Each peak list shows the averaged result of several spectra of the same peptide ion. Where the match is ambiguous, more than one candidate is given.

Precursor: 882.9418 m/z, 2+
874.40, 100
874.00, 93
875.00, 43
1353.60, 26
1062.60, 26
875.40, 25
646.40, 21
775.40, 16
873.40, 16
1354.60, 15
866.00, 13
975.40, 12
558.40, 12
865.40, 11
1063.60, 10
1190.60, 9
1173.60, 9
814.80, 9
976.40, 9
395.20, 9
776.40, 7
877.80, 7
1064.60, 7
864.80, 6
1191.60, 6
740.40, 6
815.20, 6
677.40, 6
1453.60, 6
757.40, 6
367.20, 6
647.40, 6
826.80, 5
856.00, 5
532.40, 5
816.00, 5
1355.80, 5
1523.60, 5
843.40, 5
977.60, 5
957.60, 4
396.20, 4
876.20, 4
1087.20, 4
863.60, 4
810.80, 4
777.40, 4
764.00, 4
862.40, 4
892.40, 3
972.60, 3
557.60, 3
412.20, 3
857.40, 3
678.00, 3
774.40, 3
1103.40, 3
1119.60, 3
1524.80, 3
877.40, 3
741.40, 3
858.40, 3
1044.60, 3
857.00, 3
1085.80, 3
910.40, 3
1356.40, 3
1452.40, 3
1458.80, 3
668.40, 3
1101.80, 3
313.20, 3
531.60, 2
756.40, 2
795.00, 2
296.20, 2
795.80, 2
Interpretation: QLAVYQSSLENELDR
Posterior probability: 99%
Modified residues: none | Monoisotopic mass: 1763.8690 Da | Intensity explained: 47% | Bonds covered: 8 of 14 | Residues whose order the peaks leave open: Q1-A3, S8-L9, E12-R15
Marked peaks:
m/z 532.40: y4
m/z 646.40: y5
m/z 775.40: y6
m/z 975.40: y8
m/z 1062.60: y9
m/z 1190.60: y10
m/z 1353.60: y11
m/z 677.40: y11++
m/z 313.20: b3
m/z 412.20: b4
m/z 1119.60: b10
m/z 757.40: y6-H2O
m/z 957.60: y8-H2O
m/z 1044.60: y9-H2O
m/z 1173.60: y10-NH3
m/z 296.20: b3-NH3
m/z 395.20: b4-NH3
m/z 558.40: b5-NH3
m/z 972.60: b9-H2O
m/z 1458.80: b13-NH3
m/z 874.40: prec-H2O++
m/z 647.40: y5 13C
m/z 776.40: y6 13C
m/z 976.40: y8 13C
m/z 1063.60: y9 13C
m/z 1191.60: y10 13C
m/z 1354.60: y11 13C

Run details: The sample was sourced from Danio rerio. The spectra were recorded with CID fragmentation. Fragment m/z values are accurate only to about 0.5.